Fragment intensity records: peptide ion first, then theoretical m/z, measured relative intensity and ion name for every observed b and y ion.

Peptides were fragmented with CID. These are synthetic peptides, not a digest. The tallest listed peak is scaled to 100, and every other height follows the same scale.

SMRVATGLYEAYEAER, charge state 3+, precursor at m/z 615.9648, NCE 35
[273.1469,1] "b5(2+)"
[304.1616,15] "y2"
[334.1559,4] "y5(2+)"
[369.6745,6] "y6(2+)"
[375.1987,24] "y3"
[408.7234,8] "b8(2+)"
[434.1958,6] "y7(2+)"
[474.2493,3] "b4"
[490.2551,27] "b9(2+)"
[504.2412,39] "y4"
[515.7274,23] "y8(2+)"
[545.2864,20] "b5"
[554.7764,56] "b10(2+)"
[572.2695,10] "y9(2+)"
[590.2950,100] "b11(2+)"
[600.7802,11] "y10(2+)"
[646.3341,4] "b6"
[651.3041,3] "y11(2+)"
[667.3046,79] "y5"
[671.8267,39] "b12(2+)"
[686.8226,3] "y12(2+)"
[703.3556,3] "b7"
[736.3568,44] "y13(2+)"
[738.3417,44] "y6"
[771.8665,35] "b14(2+)"
[814.4073,3] "y14(2+)"
[816.4396,28] "b8"
[836.3878,25] "b15(2+)"
[867.3843,27] "y7"
[979.5030,10] "b9"
[1030.4476,10] "y8"
[1108.5455,4] "b10"
[1179.5826,4] "b11"

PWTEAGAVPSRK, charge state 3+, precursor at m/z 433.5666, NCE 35
[147.1128,1] "y1"
[244.1530,26] "y4(2+)"
[284.1393,6] "b2"
[293.6872,5] "y5(2+)"
[329.2057,2] "y6(2+)"
[357.7165,4] "y7(2+)"
[385.1870,3] "b3"
[390.2459,5] "y3"
[393.2350,6] "y8(2+)"
[487.2987,100] "y4"
[508.2802,21] "y10(2+)"
[514.2296,3] "b4"
[576.7935,5] "b11(2+)"
[585.2667,3] "b5"
[586.3671,5] "y5"
[601.3198,8] "y11(2+)"
[642.2882,8] "b6"
[713.3253,37] "b7"
[714.4257,16] "y7"
[812.3937,4] "b8"

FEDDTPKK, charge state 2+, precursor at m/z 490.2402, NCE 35
[147.1128,1] "y1"
[277.1183,21] "b2"
[352.1847,4] "y6(2+)"
[372.2605,8] "y3"
[392.1452,12] "b3"
[417.1874,12] "b7(2+)"
[473.3082,100] "y4"
[507.1722,32] "b4"
[588.3351,6] "y5"
[608.2198,5] "b5"
[703.3621,58] "y6"
[705.2726,4] "b6"
[832.4047,5] "y7"
[833.3676,6] "b7"

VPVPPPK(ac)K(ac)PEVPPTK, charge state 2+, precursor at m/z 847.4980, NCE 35
[442.2660,6] "y4"
[541.3344,2] "y5"
[602.8505,4] "y10(2+)"
[651.3768,3] "y11(2+)"
[699.9032,100] "y12(2+)"
[749.4374,4] "y13(2+)"
[767.4298,1] "y7"
[1204.6936,1] "y10"
[1252.7300,4] "b11"
[1301.7463,3] "y11"
[1398.7991,3] "y12"

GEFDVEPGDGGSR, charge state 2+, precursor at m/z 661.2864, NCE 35
[334.1397,3] "b3"
[376.1939,5] "y4"
[449.1667,6] "b4"
[491.2209,4] "y5"
[548.2423,33] "y6"
[568.2543,17] "y11(2+)"
[632.7756,3] "y12(2+)"
[645.2951,100] "y7"
[677.2777,34] "b6"
[774.3376,61] "y8"
[873.4061,10] "y9"
[946.3788,2] "b9"
[988.4330,7] "y10"
[1135.5015,1] "y11"

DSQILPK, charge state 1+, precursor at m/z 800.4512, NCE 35
[244.1656,16] "y2"
[331.1248,37] "b3"
[357.2496,20] "y3"
[444.2089,100] "b4"
[470.3337,7] "y4"
[557.2930,58] "b5"
[598.3923,3] "y5"
[654.3457,4] "b6"
[685.4243,48] "y6"

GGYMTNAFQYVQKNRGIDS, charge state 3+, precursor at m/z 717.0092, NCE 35
[278.1135,6] "b3"
[409.1540,3] "b4"
[508.7778,1] "y9(2+)"
[510.2017,4] "b5"
[590.3094,5] "y10(2+)"
[624.2446,3] "b6"
[654.3387,3] "y11(2+)"
[661.3264,2] "y6"
[695.2817,3] "b7"
[727.8730,16] "y12(2+)"
[763.3915,16] "y13(2+)"
[820.4130,37] "y14(2+)"
[870.9368,100] "y15(2+)"
[879.9227,2] "b15(2+)"
[936.4571,52] "y16(2+)"
[964.9754,15] "b17(2+)"
[1017.9887,4] "y17(2+)"
[1022.4889,5] "b18(2+)"

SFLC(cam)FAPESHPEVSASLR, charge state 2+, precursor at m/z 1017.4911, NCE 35
[348.1918,2] "b3"
[375.2350,3] "y3"
[446.2722,2] "y4"
[498.2671,2] "y9(2+)"
[508.2224,2] "b4"
[533.3042,11] "y5"
[541.7831,4] "y10(2+)"
[588.7607,1] "b10(2+)"
[632.3726,10] "y6"
[637.2872,6] "b11(2+)"
[654.8307,8] "y12(2+)"
[655.2908,11] "b5"
[690.3493,8] "y13(2+)"
[701.8085,4] "b12(2+)"
[726.3279,8] "b6"
[751.3427,1] "b13(2+)"
[761.4152,7] "y7"
[763.8835,3] "y14(2+)"
[794.8586,2] "b14(2+)"
[823.3807,4] "b7"
[830.3772,5] "b15(2+)"
[843.8989,10] "y15(2+)"
[858.4680,59] "y8"
[873.8932,3] "b16(2+)"
[900.4409,12] "y16(2+)"
[930.4352,3] "b17(2+)"
[952.4233,8] "b8"
[973.9751,13] "y17(2+)"
[995.5269,35] "y9"
[1039.4553,2] "b9"
[1082.5588,16] "y10"
[1176.5143,20] "b10"
[1211.6014,5] "y11"
[1273.5670,2] "b11"
[1308.6543,100] "y12"
[1379.6914,25] "y13"
[1402.6096,3] "b12"
[1501.6780,9] "b13"
[1526.7598,7] "y14"
[1588.7101,2] "b14"
[1686.7904,2] "y15"
[1859.8633,2] "b17"

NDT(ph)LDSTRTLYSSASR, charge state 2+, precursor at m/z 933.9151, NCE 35
[507.2521,1] "y5"
[571.3016,1] "y10(2+)"
[614.8177,25] "y11(2+)"
[670.3155,2] "y6"
[672.3311,8] "y12(2+)"
[724.3087,1] "b12(2+)"
[728.8732,17] "y13(2+)"
[783.3995,2] "y7"
[803.3433,1] "b14(2+)"
[819.3802,5] "y14(2+)"
[827.2819,2] "b7"
[846.8593,2] "b15(2+)"
[876.8936,100] "y15(2+)"
[1040.5483,1] "y9"
[1228.6281,1] "y11"
[1447.6101,3] "b12"

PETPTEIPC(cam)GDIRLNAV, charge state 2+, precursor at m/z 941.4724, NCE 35
[328.1503,8] "b3"
[429.2456,2] "y8(2+)"
[526.2507,2] "b5"
[572.3515,1] "y5"
[655.2933,6] "b6"
[685.4355,27] "y6"
[733.8508,2] "b13(2+)"
[768.3774,24] "b7"
[777.9009,18] "y14(2+)"
[790.3929,2] "b14(2+)"
[800.4625,2] "y7"
[828.4247,8] "y15(2+)"
[847.4143,6] "b15(2+)"
[857.4839,4] "y8"
[865.4302,3] "b8"
[882.9329,4] "b16(2+)"
[1017.5146,3] "y9"
[1082.4823,2] "b10"
[1114.5674,100] "y10"
[1197.5093,12] "b11"
[1227.6514,12] "y11"
[1310.5933,3] "b12"
[1356.6940,2] "y12"
[1466.6945,1] "b13"
[1554.7944,15] "y14"
[1655.8422,1] "y15"

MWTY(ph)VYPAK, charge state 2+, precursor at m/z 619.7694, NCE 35
[218.1499,1] "y2"
[315.2027,19] "y3"
[318.1271,27] "b2"
[419.1747,5] "b3"
[461.2095,4] "y7(2+)"
[478.2660,17] "y4"
[554.2491,22] "y8(2+)"
[577.3344,7] "y5"
[662.2044,2] "b4"
[761.2728,11] "b5"
[820.3641,15] "y6"
[921.4117,100] "y7"
[924.3362,12] "b6"
[1092.4260,4] "b8"
[1107.4911,9] "y8"

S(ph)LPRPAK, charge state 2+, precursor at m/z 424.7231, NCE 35
[147.1128,8] "y1"
[218.1499,1] "y2"
[267.6254,1] "b4(2+)"
[281.0897,18] "b2"
[284.6819,57] "y5(2+)"
[315.2027,30] "y3"
[316.1518,3] "b5(2+)"
[341.2239,57] "y6(2+)"
[378.1425,3] "b3"
[471.3038,5] "y4"
[534.2436,21] "b4"
[568.3566,100] "y5"
[631.2963,1] "b5"
[702.3334,9] "b6"